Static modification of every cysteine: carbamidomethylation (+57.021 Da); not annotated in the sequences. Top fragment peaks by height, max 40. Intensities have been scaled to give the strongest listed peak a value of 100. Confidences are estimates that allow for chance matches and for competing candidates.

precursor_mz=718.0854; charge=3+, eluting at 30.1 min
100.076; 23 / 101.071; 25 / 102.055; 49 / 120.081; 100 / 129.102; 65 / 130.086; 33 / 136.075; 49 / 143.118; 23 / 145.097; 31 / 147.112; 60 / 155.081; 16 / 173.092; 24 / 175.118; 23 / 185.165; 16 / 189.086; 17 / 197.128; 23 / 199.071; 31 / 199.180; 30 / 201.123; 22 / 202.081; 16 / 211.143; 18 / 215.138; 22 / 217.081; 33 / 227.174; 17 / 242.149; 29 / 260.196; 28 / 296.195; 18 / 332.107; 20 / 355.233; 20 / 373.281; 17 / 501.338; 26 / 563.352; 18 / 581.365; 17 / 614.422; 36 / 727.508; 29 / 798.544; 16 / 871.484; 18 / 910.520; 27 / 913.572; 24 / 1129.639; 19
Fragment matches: y1+ 147.112, y2+ 260.196, y3+ 373.281, y4+ 501.338, y5+ 614.422, y6+ 727.508, y7+ 798.544, y8+ 913.572, y10+ 1129.639, b2+ 211.143, b6+ 581.365, b9+ 910.520, y1-H2O+ 129.102, y1-NH3+ 130.086, b6-H2O+ 563.352, int(PVV) 296.195, int(SED) 332.107, int(LIQ) 355.233, Imm-Q 101.071, Imm-E 102.055
Assignment: LPVVATLSELSEDALIQILK
Assignment confidence: confident
Close rivals: nothing close
Modified residues: none; Calculated monoisotopic mass: 2151.2402 Da; Mass error: -2.7 ppm; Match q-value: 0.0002

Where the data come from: For digestion, trypsin was used. The fragmentation method was HCD, and the measurements were made on Q Exactive HF.